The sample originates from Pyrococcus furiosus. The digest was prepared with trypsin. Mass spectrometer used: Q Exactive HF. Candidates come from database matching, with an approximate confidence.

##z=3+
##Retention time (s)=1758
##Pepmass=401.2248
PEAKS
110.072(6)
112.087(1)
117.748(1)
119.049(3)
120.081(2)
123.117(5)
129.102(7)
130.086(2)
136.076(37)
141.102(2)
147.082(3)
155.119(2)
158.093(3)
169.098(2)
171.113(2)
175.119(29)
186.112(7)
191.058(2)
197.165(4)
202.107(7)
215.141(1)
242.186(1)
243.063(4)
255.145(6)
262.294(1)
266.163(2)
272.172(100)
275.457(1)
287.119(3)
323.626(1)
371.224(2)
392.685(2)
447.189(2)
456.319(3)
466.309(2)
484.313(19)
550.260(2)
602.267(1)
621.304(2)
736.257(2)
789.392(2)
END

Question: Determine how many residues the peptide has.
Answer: The peptide is 10 residues long.

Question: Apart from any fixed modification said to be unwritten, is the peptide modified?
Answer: No, there is none to report.

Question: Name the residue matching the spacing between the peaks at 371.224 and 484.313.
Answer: The match is leucine or isoleucine (L/I): gap 113.089, residue mass 113.084.

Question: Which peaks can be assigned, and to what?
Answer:
175.119  y1 +R
272.172  y2 +P
550.260  y4 +YD
621.304  y5 +A
242.186  b2 +KL
371.224  b3 +E
484.313  b4 +L
158.093  y1-NH3
255.145  y2-NH3
466.309  b4-H2O
456.319  a4
141.102  int. PA-CO
169.098  int. PA
447.189  int. PAYD
112.087  immonium R-NH3
136.076  immonium Y

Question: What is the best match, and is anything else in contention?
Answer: KLELPAYDPR
Certainty: almost certain